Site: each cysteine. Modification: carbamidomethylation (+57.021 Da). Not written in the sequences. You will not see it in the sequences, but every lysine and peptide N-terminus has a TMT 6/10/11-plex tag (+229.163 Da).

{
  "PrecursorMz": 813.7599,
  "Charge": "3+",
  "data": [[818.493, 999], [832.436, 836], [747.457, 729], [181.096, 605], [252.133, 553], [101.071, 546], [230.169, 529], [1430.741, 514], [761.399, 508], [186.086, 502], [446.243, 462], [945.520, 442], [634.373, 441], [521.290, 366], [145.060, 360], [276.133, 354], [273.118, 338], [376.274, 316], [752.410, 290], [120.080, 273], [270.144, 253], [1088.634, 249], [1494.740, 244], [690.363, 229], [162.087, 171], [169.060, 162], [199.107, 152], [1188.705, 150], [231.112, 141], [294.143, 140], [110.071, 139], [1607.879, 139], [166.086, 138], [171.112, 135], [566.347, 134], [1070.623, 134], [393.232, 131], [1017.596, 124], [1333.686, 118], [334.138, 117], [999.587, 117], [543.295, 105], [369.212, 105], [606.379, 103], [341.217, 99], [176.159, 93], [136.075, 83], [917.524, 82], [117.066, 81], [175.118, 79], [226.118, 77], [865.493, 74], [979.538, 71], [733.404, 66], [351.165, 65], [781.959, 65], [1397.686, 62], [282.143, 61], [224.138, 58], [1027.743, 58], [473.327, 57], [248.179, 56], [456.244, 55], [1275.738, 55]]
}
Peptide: TDPFAALPPSSM(+15.99)NLDAW(+3.99)K (prob. 60%); alternatively TDPFAALPP(+15.99)SSMNLDAW(+3.99)K (prob. 20%); alternatively TDPFAALP(+15.99)PSSMNLDAW(+3.99)K (prob. 5%)
Localization is not certain.
Protein: Elongation factor 1-gamma (NEMVEDRAFT_v1g178546, A7RIW1); Protein's organism: Nematostella vectensis
Identified fragments for the first candidate: y1 at 376.274 | y2 at 566.347 | y4 at 752.410 | y5 at 865.493 | y6 at 979.538 | y10 at 1397.686 | y11 at 1494.740 | b2 at 446.243 | b3 at 543.295 | b4 at 690.363 | b5 at 761.399 | b6 at 832.436 | b7 at 945.520 | y10-CH4SO at 1333.686 | y11-CH4SO at 1430.741 | a5 at 733.404 | a7 at 917.524 | internal PPS at 282.143 | imm(F) at 120.080 | tag ion at 230.169

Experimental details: Source species: Nematostella vectensis. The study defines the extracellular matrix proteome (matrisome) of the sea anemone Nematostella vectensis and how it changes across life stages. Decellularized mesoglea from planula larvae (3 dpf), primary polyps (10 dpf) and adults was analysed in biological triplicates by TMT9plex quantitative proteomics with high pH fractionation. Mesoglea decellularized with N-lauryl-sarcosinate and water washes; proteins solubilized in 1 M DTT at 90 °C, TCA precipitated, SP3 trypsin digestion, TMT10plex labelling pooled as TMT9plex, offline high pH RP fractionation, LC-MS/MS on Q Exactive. Conditions of this sample: material: decellularized mesoglea (extracellular matrix). The digestion used trypsin. Instrument used: Q Exactive.